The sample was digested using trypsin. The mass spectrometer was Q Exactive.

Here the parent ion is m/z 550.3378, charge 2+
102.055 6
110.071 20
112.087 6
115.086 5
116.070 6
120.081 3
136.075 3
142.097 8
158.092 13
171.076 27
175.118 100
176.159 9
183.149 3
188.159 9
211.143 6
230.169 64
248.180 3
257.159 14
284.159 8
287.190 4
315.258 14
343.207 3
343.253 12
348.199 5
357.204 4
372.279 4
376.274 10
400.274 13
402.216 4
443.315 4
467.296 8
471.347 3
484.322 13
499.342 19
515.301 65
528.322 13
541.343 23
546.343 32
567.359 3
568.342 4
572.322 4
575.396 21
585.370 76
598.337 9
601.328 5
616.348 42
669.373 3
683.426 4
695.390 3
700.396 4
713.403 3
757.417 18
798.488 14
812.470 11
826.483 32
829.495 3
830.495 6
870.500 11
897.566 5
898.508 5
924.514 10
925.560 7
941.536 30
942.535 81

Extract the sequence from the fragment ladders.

Given a precursor m/z of 550.3378 and a charge of 2+, the neutral mass equals 1098.661 Da.

y ladder (C-terminus first), start = water + proton (19.018):
y1 175.118: +156.100 = R
y? 484.322: +309.204 = an open gap
y? 585.370: +101.048 = T
y? 700.396: +115.026 = D
y? 757.417: +57.021 = G
From the last y ion to the intact peptide (MH+): 342.25 = L/I with the terminal +229.16

b ladder from the N-terminus, baseline proton = 1.007:
b1 343.253: +342.246 = L/I with the terminal +229.16
b2 400.274: +57.021 = G
b3 515.301: +115.027 = D
b4 616.348: +101.047 = T
b5 713.403: +97.055 = P
b6 826.483: +113.080 = L/I
b7 925.560: +99.077 = V
Mass difference, last b ion to MH+ minus H2O: 156.10 = R

The matching sequence is [+229.1629]-IGDTPLVR, which has a calculated mass of 1098.660 Da. The steps do not tell L from I, so the letters chosen there are not shown by the ladders.

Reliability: 0.99
Ion assignments: 175.118 (y1); 585.370 (y5); 515.301 (b3); 230.169 (cleaved tag); 616.348 (b4); 826.483 (b6); 757.417 (y7); 798.488 (a6); 257.159 (y2-NH3); 315.258 (a1); 484.322 (y4); 158.092 (y1-NH3); 400.274 (b2); 343.253 (b1); 598.337 (b4-H2O); 467.296 (y4-NH3); 925.560 (b7); 112.087 (R-NH3 immonium); 211.143 (internal PL); 372.279 (a2); 700.396 (y6); 568.342 (y5-NH3); 713.403 (b5); 183.149 (internal PL-CO); 695.390 (b5-H2O); 567.359 (y5-H2O)